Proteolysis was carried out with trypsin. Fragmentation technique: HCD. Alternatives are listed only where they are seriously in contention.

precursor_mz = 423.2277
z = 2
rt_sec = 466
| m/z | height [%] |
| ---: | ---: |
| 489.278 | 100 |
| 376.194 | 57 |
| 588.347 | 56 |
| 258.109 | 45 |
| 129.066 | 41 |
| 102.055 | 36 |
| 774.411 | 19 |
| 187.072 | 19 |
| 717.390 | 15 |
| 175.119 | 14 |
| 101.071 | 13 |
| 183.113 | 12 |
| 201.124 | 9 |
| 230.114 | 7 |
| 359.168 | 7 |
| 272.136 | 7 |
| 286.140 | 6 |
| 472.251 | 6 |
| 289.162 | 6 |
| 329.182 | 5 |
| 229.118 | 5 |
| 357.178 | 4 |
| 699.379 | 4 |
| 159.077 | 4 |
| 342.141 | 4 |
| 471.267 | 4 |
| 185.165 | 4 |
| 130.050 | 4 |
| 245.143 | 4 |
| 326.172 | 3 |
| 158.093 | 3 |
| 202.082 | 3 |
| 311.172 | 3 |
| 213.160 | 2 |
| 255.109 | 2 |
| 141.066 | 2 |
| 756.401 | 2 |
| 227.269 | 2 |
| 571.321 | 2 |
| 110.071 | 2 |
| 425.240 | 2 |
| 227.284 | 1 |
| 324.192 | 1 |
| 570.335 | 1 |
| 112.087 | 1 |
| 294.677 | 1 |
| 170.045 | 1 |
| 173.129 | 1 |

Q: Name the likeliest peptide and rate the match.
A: AGEVLSNR
Match confidence: very high, 99%

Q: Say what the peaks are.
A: 175.119 y1, 289.162 y2, 376.194 y3, 489.278 y4, 245.143 y4^2, 588.347 y5, 294.677 y5^2, 717.390 y6, 774.411 y7, 129.066 b2, 258.109 b3, 357.178 b4, 158.093 y1-17, 272.136 y2-17, 359.168 y3-17, 471.267 y4-18, 472.251 y4-17, 570.335 y5-18, 571.321 y5-17, 699.379 y6-18, 756.401 y7-18, 101.071 a2, 230.114 a3, 329.182 a4, 159.077 internal GE-28, 173.129 internal LS-28, 183.113 internal LS-18, 185.165 internal VL-28, 187.072 internal GE, 201.124 internal LS, 202.082 internal SN, 213.160 internal VL, 229.118 internal EV, 286.140 internal GEV, 102.055 immonium E, 112.087 immonium R-17